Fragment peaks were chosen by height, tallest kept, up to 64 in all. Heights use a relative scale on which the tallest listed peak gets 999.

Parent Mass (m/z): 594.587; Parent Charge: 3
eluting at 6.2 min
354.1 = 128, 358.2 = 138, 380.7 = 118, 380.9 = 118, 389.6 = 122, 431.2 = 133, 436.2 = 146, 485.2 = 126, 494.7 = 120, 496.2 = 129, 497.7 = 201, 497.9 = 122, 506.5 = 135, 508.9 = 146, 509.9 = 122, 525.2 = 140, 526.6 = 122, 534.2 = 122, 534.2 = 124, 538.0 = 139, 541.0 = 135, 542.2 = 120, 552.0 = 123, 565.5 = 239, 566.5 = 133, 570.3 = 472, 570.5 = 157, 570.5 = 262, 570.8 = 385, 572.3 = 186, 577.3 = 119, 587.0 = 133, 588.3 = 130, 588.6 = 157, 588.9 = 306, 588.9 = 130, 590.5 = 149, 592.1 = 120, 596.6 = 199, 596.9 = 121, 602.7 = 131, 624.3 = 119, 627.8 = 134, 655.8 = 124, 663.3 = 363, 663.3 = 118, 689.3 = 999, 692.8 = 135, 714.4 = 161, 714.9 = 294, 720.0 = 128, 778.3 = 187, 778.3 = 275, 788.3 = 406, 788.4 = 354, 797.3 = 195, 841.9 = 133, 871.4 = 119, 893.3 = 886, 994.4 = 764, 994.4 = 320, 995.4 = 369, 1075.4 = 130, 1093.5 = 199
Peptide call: TSEK(gg)EVTDDEEEEK 99%
Modified residues: a diglycine remnant of ubiquitin on K4 | Calculated monoisotopic mass: 1780.7487 Da | Bonds covered: 7 of 13 | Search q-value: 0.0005
Interpreted peaks: 497.7 y8++; 534.2 y4; 542.2 b4-H2O; 588.9 parent-H2O+++; 663.3 y5; 689.3 b5 or b11++; 778.3 y6; 788.3 b6; 797.3 y12++; 871.4 b7-H2O; 893.3 y7; 994.4 y8; 1093.5 y9

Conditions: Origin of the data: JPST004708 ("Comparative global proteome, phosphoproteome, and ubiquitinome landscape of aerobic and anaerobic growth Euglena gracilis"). The sample comes from Euglena gracilis. Recorded for this sample: strain: NIES-48; material: cells; treatment: anaerobic (sealed, dark, no shaking, 2 days); medium: nitrogen-free modified Cramer-Myers medium pH 3.5; extract: K-epsilon-GG ubiquitin remnant peptide enrichment; method: timsTOF HT, 60 min gradient, DDA. Enzyme used for proteolysis: trypsin. Fragment masses are of low resolution, good to about 0.5 m/z.